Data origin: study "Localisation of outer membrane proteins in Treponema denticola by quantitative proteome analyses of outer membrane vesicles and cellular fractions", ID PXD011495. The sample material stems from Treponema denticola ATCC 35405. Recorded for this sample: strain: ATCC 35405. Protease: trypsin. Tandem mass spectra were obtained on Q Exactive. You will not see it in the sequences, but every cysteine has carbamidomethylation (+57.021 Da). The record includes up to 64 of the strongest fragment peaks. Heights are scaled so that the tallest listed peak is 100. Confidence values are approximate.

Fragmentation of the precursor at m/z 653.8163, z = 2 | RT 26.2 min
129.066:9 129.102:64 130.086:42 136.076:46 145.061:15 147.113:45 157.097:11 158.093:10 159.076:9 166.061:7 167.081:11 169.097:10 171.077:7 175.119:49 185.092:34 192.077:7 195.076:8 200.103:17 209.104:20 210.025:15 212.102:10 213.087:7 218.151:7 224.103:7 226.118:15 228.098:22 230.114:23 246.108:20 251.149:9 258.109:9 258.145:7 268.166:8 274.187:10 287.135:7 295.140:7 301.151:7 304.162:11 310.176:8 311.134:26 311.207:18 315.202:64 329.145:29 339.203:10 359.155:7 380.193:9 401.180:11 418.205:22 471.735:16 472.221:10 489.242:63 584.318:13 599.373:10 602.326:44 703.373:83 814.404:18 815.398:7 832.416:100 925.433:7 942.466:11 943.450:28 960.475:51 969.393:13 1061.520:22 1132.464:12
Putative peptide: SGTTQETLANER
Match probability: 0.99
Modifications: none
Chemical formula: C51H87N17O23
Calculated monoisotopic mass: 1305.6161 Da
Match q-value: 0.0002
Protein match: Glucose-6-phosphate isomerase (pgi, Q73K18)
Position in protein: 213-224
Ion assignments:
832.416  y7
703.373  y6
489.242  y4
960.475  y8
175.119  y1
602.326  y5
329.145  b4-H2O
943.450  y8-NH3
230.114  internal TQ
1061.520  y9
418.205  y3
228.098  b3-H2O
246.108  b3
814.404  y7-H2O
471.735  y8-H2O(2+)
145.061  b2
584.318  y5-H2O
942.466  y8-H2O
304.162  y2
401.180  y3-NH3
158.093  y1-NH3
212.102  internal TQ-H2O
258.109  internal QE
159.076  internal GT
359.155  internal TQE
287.135  y2-NH3